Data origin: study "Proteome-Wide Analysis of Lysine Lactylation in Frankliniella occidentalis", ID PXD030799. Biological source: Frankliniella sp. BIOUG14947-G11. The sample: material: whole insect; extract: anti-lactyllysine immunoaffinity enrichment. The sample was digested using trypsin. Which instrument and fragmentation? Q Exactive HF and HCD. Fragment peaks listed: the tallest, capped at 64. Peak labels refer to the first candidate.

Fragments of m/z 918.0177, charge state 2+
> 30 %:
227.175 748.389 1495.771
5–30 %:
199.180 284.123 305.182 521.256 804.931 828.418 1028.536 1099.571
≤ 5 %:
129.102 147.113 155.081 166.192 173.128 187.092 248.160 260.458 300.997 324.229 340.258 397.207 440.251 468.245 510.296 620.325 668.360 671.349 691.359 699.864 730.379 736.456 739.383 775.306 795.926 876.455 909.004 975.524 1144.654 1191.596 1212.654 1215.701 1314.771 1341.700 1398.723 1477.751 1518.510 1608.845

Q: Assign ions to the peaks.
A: 129.102 y1-H2O, 147.113 y1, 155.081 internal PG, 199.180 a2, 227.175 b2, 248.160 y2, 284.123 internal PGE, 305.182 y3, 324.229 internal LLP, 340.258 b3, 397.207 internal LPGE, 468.245 internal PGELA, 521.256 y5, 620.325 y6, 668.360 internal PGELAK[+72.0211], 671.349 y12++, 691.359 y7, 699.864 y13++, 736.456 b7, 739.383 y14-H2O++, 748.389 y14++, 795.926 y15-H2O++, 804.931 y15++, 828.418 y8, 909.004 precursor-H2O++, 1028.536 y9, 1099.571 y10, 1212.654 y11, 1215.701 b11, 1314.771 b12, 1341.700 y12, 1398.723 y13, 1477.751 y14-H2O, 1495.771 y14, 1608.845 y15

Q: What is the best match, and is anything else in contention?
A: {"LLLPGELAK[+72.0211]HAVSEGTK": 0.90}

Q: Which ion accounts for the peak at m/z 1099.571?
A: Assignment for m/z 1099.571: y10, i.e. the last 10 residues (AKHAVSEGTK), charge 1+.

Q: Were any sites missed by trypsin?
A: No missed sites.

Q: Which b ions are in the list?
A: b2, b3, b7, b11 and b12.

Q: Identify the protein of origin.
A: Histone H2B (KUF71_005896, A0AAE1I2H5, Frankliniella fusca), residues 98 to 114; the same sequence is also encoded elsewhere (other genes: 1).